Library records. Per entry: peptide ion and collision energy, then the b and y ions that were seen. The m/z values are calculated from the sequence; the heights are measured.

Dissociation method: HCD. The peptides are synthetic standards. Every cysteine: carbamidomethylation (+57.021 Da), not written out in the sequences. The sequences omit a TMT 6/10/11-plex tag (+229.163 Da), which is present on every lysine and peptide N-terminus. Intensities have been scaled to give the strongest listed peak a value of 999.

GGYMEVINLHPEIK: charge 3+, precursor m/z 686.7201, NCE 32
358.231 80 y4^2
376.276 90 y1
426.761 90 y5^2
483.303 10 y6^2
489.360 100 y2
507.276 20 b3
540.324 20 y7^2
618.402 70 y3
638.317 30 b4
646.400 10 y9^2
672.353 130 b10^2
715.455 999 y4
767.360 180 b5
785.400 20 b12^2
841.942 10 b13^2
852.514 80 y5
866.428 230 b6
965.598 10 y6
979.512 90 b7
1079.641 20 y7
1093.555 210 b8
1206.639 200 b9
1343.698 10 b10

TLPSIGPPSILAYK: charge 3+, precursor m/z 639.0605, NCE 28
376.276 558 y1
444.302 147 b2
539.339 970 y2
559.345 558 y8^2
587.855 823 y9^2
610.376 999 y3
628.387 235 b4
723.460 970 y4
741.471 676 b5
798.492 940 b6
923.576 88 y6
1020.629 206 y7
1192.714 88 b10

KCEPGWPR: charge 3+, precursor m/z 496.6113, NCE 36
175.119 480 y1
272.172 220 y2
294.218 110 b1^2
306.666 40 y5^2
374.233 130 b2^2
438.754 719 b3^2
458.251 40 y3
515.273 150 y4
515.791 999 b5^2
587.428 20 b1
608.831 509 b6^2
612.325 979 y5
741.368 50 y6
876.501 60 b3
901.398 180 y7
1030.576 80 b5

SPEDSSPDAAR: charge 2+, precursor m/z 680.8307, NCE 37
175.119 340 y1
246.156 40 y2
317.193 999 y3
522.733 40 y10^2
529.273 50 y5
543.298 80 b3
616.305 50 y6
658.325 440 b4
703.337 579 y7
745.357 90 b5
818.364 130 y8
832.389 280 b6
947.406 40 y9
1044.459 899 y10
1115.505 70 b9
1186.542 90 b10

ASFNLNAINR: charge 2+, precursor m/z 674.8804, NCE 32
175.119 839 y1
289.162 160 y2
301.207 589 b1
388.239 370 b2
402.246 70 y3
473.283 140 y4
535.308 260 b3
587.326 170 y5
649.351 939 b4
700.410 210 y6
762.435 619 b5
814.453 300 y7
876.478 609 b6
947.515 999 b7
961.521 300 y8
1048.553 759 y9
1060.599 400 b8
1174.642 400 b9

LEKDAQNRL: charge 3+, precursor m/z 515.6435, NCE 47
132.102 30 y1
288.203 60 y2
343.254 250 b1
402.246 60 y3
415.281 120 b3^2
472.297 270 b2
472.794 999 b4^2
508.313 200 b5^2
530.305 40 y4
537.317 30 y7^2
572.342 100 b6^2
601.342 490 y5
601.838 90 y8^2
629.364 140 b7^2
716.369 40 y6